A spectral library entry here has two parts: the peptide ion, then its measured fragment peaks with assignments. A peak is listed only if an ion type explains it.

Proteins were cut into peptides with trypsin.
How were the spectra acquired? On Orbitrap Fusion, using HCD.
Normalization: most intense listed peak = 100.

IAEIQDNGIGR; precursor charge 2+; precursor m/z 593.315
157.133,59% = a(2)
173.091,16% = AE-CO internal
175.118,21% = y(1)
185.127,93% = b(2)
201.086,29% = AE internal
216.097,10% = QD-CO internal
232.139,29% = y(2)
242.149,13% = IQ internal
244.092,11% = QD internal
314.169,90% = b(3)
399.258,11% = a(4)
402.244,17% = y(4)
427.253,9% = b(4)
516.287,31% = y(5)
631.313,58% = y(6)
742.345,13% = y(7)-NH3
759.371,100% = y(7)
872.454,54% = y(8)
1001.495,53% = y(9)
1072.531,29% = y(10)
Conf.: 99%

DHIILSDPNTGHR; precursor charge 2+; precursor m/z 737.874
173.129,3% = LS-CO internal
175.119,7% = y(1)
201.123,2% = LS internal
223.155,2% = HI-CO internal
225.098,9% = a(2)
235.082,6% = b(2)-H2O
251.150,2% = HI internal
253.093,100% = b(2)
338.182,2% = a(3)
348.167,6% = b(3)-H2O
366.177,69% = b(3)
451.266,2% = a(4)
461.251,2% = b(4)-H2O
479.262,19% = b(4)
592.346,5% = b(5)
664.319,3% = y(6)-NH3
680.364,2% = y(12)²⁺
681.343,70% = y(6)
776.392,2% = b(7)-H2O
794.403,3% = b(7)
796.370,5% = y(7)
883.402,20% = y(8)
978.478,2% = y(9)-H2O
988.477,2% = b(9)-NH3
996.484,29% = y(9)
1091.556,2% = y(10)-H2O
1092.543,2% = y(10)-NH3
1109.569,36% = y(10)
1222.653,16% = y(11)
Conf.: 99%

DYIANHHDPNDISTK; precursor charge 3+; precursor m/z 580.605
147.112,16% = y(1)
157.132,5% = IA-CO internal
183.111,5% = IS-H2O internal
185.127,5% = IA internal
189.086,4% = ST internal
201.122,9% = IS internal
248.159,6% = y(2)
251.101,100% = a(2)
279.096,31% = b(2)
299.169,5% = IAN internal
323.144,5% = ANH internal
327.128,4% = DPN internal
335.191,12% = y(3)
392.180,4% = b(3)
448.274,11% = y(4)
639.293,4% = y(11)²⁺
674.812,17% = y(12)²⁺
731.355,18% = y(13)²⁺
774.395,23% = y(7)
889.426,6% = y(8)
1026.480,7% = y(9)
Conf.: 99%

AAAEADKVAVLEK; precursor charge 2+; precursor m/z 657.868
129.101,100% = y(1)-H2O
130.085,35% = y(1)-NH3
143.080,40% = b(2)
147.111,66% = y(1)
186.122,13% = a(3)
214.117,41% = b(3)
258.143,37% = y(2)-H2O
276.153,29% = y(2)
315.163,13% = a(4)
343.158,19% = b(4)
389.237,20% = y(3)
972.557,13% = y(9)
Conf.: 99%

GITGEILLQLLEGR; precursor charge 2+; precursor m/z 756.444
143.117,82% = a(2)
158.091,14% = y(1)-NH3
159.075,26% = TG internal
171.111,48% = b(2)
175.118,49% = y(1)
187.070,22% = GE internal
197.127,26% = IT-H2O internal
199.179,19% = IL-CO internal
215.137,96% = IT internal
225.122,17% = EI-H2O internal
227.174,20% = IL internal
232.139,62% = y(2)
242.148,16% = LQ internal
243.132,97% = EI internal
272.159,30% = b(3)
288.117,76% = TGE internal
300.153,29% = GEI internal
311.169,21% = b(4)-H2O
329.180,14% = b(4)
361.181,44% = y(3)
401.201,22% = ITGE internal
413.237,14% = GEIL internal
430.227,29% = a(5)
440.211,27% = b(5)-H2O
458.221,30% = b(5)
474.264,33% = y(4)
553.294,16% = b(6)-H2O
571.305,14% = b(6)
587.348,40% = y(5)
715.405,65% = y(6)
828.488,91% = y(7)
941.572,100% = y(8)
1054.654,54% = y(9)
1240.719,35% = y(11)
1341.767,18% = y(12)
Conf.: 99%